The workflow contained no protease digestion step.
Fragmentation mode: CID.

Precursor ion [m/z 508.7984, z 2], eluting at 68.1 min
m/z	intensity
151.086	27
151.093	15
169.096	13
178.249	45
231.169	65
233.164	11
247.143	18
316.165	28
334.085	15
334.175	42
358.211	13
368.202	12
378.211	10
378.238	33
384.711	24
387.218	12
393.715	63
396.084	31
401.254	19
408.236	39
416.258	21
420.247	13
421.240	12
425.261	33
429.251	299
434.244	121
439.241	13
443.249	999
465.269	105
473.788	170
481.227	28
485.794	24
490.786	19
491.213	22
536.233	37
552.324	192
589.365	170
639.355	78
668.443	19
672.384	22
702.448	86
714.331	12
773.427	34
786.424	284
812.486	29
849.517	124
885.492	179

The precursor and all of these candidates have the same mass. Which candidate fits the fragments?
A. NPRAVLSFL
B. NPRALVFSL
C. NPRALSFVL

C

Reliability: confident, 99%
Annotation: 231.169 = y2, 247.143 = internal-FV, 316.165 = internal-SFV-H2O, 334.175 = internal-SFV, 368.202 = b3, 378.238 = y3, 384.711 = b7-H2O^2+, 393.715 = b7^2+, 434.244 = b8-H2O^2+, 439.241 = b4, 443.249 = b8^2+, 465.269 = y4, 552.324 = b5, 639.355 = b6, 672.384 = internal-PRALSF, 786.424 = b7, 885.492 = b8